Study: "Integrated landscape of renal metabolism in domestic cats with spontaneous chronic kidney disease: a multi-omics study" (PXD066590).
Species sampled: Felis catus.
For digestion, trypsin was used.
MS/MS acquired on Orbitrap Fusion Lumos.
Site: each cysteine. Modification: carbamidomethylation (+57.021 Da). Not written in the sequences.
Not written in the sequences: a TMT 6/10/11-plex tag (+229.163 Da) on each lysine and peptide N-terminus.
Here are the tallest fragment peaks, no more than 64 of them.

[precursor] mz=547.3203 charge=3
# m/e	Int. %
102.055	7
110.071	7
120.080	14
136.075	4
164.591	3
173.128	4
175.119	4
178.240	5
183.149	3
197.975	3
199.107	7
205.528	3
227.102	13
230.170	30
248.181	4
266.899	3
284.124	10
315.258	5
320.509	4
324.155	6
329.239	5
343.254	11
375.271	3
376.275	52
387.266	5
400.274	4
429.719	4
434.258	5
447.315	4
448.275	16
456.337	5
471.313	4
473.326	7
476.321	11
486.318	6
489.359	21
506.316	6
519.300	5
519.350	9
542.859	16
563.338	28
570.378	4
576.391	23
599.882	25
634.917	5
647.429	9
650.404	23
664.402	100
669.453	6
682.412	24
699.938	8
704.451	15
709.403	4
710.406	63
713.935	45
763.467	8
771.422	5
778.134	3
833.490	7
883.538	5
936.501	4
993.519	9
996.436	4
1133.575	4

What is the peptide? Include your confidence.
- LYGFPEGASLK [near certain, 99%]

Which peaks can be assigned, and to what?
102.06 (E immonium) | 120.08 (F immonium) | 136.08 (Y immonium) | 230.17 (cleaved tag) | 284.12 (internal PEG) | 315.26 (a1) | 343.25 (b1) | 376.28 (y1) | 489.36 (y2) | 506.32 (b2) | 563.34 (b3) | 576.39 (y3) | 647.43 (y4) | 682.41 (a4) | 704.45 (y5) | 710.41 (b4) | 833.49 (y6) | 936.50 (b6) | 993.52 (b7) | 1133.58 (b9-H2O)

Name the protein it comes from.
phytanoyl-CoA dioxygenase (PHYH, A0ABI7XLN2), residues 311 to 321.

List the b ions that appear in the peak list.
b1, b2, b3, b4, b6 and b7.

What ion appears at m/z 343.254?
The identity of the m/z 343.254 peak is b1: the first residue (L), charge 1+.